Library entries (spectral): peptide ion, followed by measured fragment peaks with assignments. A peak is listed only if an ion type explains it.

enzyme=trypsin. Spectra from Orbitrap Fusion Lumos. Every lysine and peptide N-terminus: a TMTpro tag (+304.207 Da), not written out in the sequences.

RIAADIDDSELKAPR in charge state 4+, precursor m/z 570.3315
231.1608 12 b1(2+)
255.1446 19 y2-NH3
272.1709 12 y2
305.2142 15 cleaved tag
326.1829 9 y3-NH3
343.2077 13 y3
416.2534 100 b5(2+)
444.8004 12 y5(2+)
530.3090 40 b7(2+)
552.8383 43 y7(2+)
587.8229 60 b8(2+)
610.3491 27 y8(2+)
646.0352 19 b12(3+)
667.8641 23 y9(2+)
669.7158 15 b13(3+)
695.8596 30 b10(2+)
724.4067 29 y10(2+)
814.4737 12 b5-NH3
817.4372 15 y12(2+)
831.4998 9 b5
Estimated confidence: 0.99

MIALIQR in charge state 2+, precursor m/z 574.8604
175.1185 55 y1
286.1503 24 y2-NH3
303.1774 10 y2
305.2135 22 cleaved tag
399.2338 11 y3-NH3
436.2546 27 b1
549.3361 28 b2
600.3807 19 y5
620.3748 100 b3
713.4655 20 y6
733.4592 83 b4
846.5443 22 b5
1148.7112 11 p
Estimated confidence: 0.99

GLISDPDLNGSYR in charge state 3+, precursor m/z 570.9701
172.0699 6 int NG
213.0869 29 int DP
321.1549 7 y2-NH3
362.2352 28 b1
447.3252 24 a2
461.2261 12 y8(2+)
475.3188 100 b2
482.2333 14 y4
588.4020 35 b3
596.2767 48 y5
657.4272 11 b4-H2O
675.4344 15 b4
709.3621 43 y6
790.4588 46 b5
807.3624 8 y7-NH3
824.3896 41 y7
921.4388 50 y8
1002.5447 10 b7
Estimated confidence: 0.99

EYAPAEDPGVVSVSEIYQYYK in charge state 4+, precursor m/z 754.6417
136.0755 33 imm Y
155.0813 8 int PG
169.0971 5 int AP
217.0818 5 int SE
254.1496 10 int PGV
270.1080 7 int DPG
292.1286 10 int YQ
298.1396 9 int PAE
330.1655 5 int SEI
353.2180 8 int PGVV
403.1808 4 int SVSE
413.1663 32 int PAED
434.2567 15 b1
451.3196 52 y1
567.2386 5 int PAEDPG
569.3265 4 a2
597.3201 31 b2
614.3828 63 y2
640.3627 8 a3
668.3569 100 b3
777.4459 40 y3
836.4478 13 b5
888.4795 8 y4-NH3
905.5039 13 y4
965.4892 19 b6
1068.5677 14 y5
1080.5153 53 b7
1234.5887 7 b9
Estimated confidence: 0.99